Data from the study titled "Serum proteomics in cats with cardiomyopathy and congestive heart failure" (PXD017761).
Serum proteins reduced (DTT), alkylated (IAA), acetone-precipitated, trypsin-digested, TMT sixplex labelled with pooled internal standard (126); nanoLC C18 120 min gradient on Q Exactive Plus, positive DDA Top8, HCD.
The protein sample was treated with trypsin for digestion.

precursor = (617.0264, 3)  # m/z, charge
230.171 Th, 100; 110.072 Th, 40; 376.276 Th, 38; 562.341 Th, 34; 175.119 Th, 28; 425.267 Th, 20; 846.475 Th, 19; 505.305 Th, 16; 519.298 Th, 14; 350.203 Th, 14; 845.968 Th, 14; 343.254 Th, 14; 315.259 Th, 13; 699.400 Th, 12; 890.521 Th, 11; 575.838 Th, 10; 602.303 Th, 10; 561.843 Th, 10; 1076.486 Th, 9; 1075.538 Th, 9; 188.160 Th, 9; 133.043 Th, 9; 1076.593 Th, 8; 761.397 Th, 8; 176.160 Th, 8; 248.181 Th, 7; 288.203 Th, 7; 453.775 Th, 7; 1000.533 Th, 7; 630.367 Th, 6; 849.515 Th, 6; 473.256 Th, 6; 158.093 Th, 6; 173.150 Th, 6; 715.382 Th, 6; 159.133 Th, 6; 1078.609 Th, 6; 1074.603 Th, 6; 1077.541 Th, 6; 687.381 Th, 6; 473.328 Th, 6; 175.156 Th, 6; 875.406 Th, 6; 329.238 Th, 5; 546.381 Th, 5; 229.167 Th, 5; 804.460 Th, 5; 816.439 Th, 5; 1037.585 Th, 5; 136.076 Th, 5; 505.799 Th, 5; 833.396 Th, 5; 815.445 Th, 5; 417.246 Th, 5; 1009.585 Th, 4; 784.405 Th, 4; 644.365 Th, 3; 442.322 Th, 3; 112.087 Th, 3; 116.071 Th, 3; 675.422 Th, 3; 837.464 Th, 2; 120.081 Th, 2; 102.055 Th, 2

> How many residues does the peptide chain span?
The peptide is 10 residues long.

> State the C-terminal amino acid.
Lysine, written K.

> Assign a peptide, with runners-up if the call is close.
(+229.16)-FK(+229.16)DGMLHGEK(+229.16)
Confidence: high, 99%

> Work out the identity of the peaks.
102.055	imm. E
110.072	imm. H
120.081	imm. F
230.171	cleaved tag
350.203	y4(2+)
376.276	y1
425.267	b3(2+)
453.775	b4(2+)
519.298	b5(2+)
562.341	y3
575.838	b6(2+)
644.365	b7(2+)
699.400	y4
849.515	b3
1000.533	y7
1009.585	a5
1037.585	b5

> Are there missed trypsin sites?
1: after K2.

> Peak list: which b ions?
b3, b4, b5, b6 and b7.